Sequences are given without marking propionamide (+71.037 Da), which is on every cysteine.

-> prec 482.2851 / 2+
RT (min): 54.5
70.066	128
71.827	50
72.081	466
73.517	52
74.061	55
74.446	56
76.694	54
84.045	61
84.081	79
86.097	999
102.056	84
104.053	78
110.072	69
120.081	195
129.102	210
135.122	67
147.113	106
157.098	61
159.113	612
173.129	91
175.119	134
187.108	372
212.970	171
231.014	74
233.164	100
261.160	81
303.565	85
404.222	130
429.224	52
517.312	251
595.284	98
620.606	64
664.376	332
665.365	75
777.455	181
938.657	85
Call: SVLFITQR
Assignment confidence: 0.99
Mods: none | Formula: C44H74N12O12 | Mass error: +0.8 ppm | Matched intensity: 68% | Bonds covered: 5 of 7 | Source protein: Antigen peptide transporter 1 (TAP1, A6QPZ6) | Protein positions: 695-702 | Precursor neutral mass: 962.556 Da | Residues the ladder does not order: S1-V2, T6-Q7
Annotation:
72.08,Imm-V
74.06,Imm-T
84.05,Imm-Q-NH3
86.10,Imm-L/I
120.08,Imm-F
159.11,a2
175.12,y1
187.11,b2
233.16,int(LF-CO)
261.16,int(LF)
404.22,y3
517.31,y4
664.38,y5
777.46,y6

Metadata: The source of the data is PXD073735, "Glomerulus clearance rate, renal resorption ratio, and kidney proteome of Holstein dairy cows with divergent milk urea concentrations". The biological material was derived from Bos taurus. Sample conditions: strain: German Holstein; material: kidney cortex and medulla; medium: total mixed ration, 15% crude protein. Cleavage enzyme: trypsin. Instrument used: Q Exactive HF.